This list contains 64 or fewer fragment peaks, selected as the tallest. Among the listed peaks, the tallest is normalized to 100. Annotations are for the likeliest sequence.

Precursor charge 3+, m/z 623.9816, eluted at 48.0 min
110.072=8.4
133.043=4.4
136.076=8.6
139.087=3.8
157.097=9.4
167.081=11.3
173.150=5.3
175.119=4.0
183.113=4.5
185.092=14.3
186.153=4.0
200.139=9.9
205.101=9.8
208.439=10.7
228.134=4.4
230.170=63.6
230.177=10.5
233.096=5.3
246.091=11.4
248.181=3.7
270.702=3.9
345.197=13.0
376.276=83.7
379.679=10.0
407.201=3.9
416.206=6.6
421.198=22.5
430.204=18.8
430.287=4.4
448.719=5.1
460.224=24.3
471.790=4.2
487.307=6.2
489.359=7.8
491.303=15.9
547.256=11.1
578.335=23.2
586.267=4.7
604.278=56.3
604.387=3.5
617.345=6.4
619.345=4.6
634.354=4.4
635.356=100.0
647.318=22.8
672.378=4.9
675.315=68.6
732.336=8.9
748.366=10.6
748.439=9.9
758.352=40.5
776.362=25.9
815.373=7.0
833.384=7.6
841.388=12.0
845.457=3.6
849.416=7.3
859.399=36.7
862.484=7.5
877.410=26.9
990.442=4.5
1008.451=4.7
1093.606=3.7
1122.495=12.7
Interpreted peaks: y1 376.276, y2 491.303, y3 578.335, y4 635.356, y5 748.439, y6 862.484, b1 345.197, b2 460.224, b3 547.256, b4 604.278, b5 675.315, b6 776.362, b7 877.410, b8 1008.451, b9 1122.495, y4-H2O 617.345, y6-NH3 845.457, b4-H2O 586.267, b6-H2O 758.352, b7-H2O 859.399, b8-H2O 990.442, a5 647.318, a6 748.366, a7 849.416, NI-CO internal 200.139, TM-CO internal 205.101, NI internal 228.134, TM internal 233.096, MN internal 246.091, cleaved tag 230.170
Proposed sequence: (+229.16)-DDSGATTMNIGSDK(+229.16)
P(correct): 0.99
Elemental formula: C70[13C]8H130N18[15N]2O30S | Monoisotopic mass: 1868.9192 Da | Error: +2.0 ppm | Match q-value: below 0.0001 | Protein: Coiled-coil domain-containing protein 43 (CCDC43, Q96MW1) | Position in protein: 149-162 | Residues whose order the peaks leave open: none

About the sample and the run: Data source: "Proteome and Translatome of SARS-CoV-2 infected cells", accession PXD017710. The sample comes from Homo sapiens. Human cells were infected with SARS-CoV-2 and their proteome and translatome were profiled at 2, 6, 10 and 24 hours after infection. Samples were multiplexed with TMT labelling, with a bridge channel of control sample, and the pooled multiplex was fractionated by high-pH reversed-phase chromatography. Sample details: run type: fraction series; material: cells; fraction: 2. Protease: trypsin. Fragment spectra were generated by HCD and measured on Q Exactive HF.